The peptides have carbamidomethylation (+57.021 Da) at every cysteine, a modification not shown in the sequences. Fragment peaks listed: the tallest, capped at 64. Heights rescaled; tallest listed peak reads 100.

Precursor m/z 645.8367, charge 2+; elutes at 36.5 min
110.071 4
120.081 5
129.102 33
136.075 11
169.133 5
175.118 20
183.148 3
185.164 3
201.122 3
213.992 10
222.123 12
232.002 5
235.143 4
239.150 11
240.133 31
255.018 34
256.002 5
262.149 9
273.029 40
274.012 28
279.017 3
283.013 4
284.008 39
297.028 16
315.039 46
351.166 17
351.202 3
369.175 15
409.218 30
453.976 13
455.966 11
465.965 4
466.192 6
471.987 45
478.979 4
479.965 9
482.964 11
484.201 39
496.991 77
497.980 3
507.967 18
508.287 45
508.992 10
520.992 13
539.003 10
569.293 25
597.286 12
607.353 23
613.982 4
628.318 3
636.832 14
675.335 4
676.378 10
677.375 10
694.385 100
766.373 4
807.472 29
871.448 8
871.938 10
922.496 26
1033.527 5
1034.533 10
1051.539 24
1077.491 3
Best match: (-17.03)-QKEDISVVFSR 0.99
Mods: cyclisation to pyroglutamate on the N-terminus
Molecular formula: C57H91N15O19
Protein match: Transcription factor RelB (RELB, Q01201)
Position in protein: 329-339
Precursor neutral mass: 1289.659 Da
Stretches of unproven order: Q1-K2
What each peak is: 120.081 imm. F, 175.118 y(1), 201.122 internal-IS, 222.123 b(2)-H2O, 240.133 b(2), 262.149 y(2), 351.166 b(3)-H2O, 369.175 b(3), 409.218 y(3), 466.192 b(4)-H2O, 484.201 b(4), 508.287 y(4), 569.293 a(5), 597.286 b(5), 607.353 y(5), 636.832 parent-H2O^2+, 676.378 y(6)-H2O, 694.385 y(6), 807.472 y(7), 922.496 y(8), 1033.527 y(9)-H2O, 1051.539 y(9)

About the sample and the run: Sample species: Homo sapiens. How were the ions fragmented? By HCD.